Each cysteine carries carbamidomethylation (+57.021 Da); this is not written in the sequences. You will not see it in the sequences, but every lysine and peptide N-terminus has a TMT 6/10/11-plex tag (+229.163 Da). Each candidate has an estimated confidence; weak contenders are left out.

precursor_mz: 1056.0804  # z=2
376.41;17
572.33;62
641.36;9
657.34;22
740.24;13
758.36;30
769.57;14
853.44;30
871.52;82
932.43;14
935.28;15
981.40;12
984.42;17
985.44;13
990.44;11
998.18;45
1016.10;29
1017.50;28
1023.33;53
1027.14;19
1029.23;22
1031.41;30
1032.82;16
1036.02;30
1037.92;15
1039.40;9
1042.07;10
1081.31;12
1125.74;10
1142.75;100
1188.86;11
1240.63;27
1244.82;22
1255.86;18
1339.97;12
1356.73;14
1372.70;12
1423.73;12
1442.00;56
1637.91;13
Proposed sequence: EQGLTLPLYQS(ph)PVK
Chance of being right: 99%
Elemental formula: C88[13C]8H158N19[15N]2O29P
Theoretical neutral mass: 2110.1481 Da
Intensity explained: 51%
Backbone bonds with an ion: 7 of 13
Organism: Homo sapiens
Observed mass: 2110.146 Da
Matched peaks:
376.41,y1
572.33,y3
641.36,y4-H3PO4
657.34,b4
740.24,b5-H2O
758.36,b5
769.57,y5-H3PO4
853.44,b6-H2O
871.52,b6
932.43,y6-H3PO4
1142.75,y8-H3PO4
1240.63,y8
1244.82,b9
1255.86,y9-H3PO4
1356.73,y10-H3PO4
1372.70,b10
1637.91,b13-H3PO4

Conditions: Source species: Homo sapiens. Conditions of this sample: strain: HEK293T; material: cells; extract: phosphopeptide enrichment (Fe-NTA); fraction: 6. Digestion was done with trypsin. Instrument: Orbitrap Fusion Lumos (fragmentation by CID). Expect fragment mass errors of up to 0.5 m/z.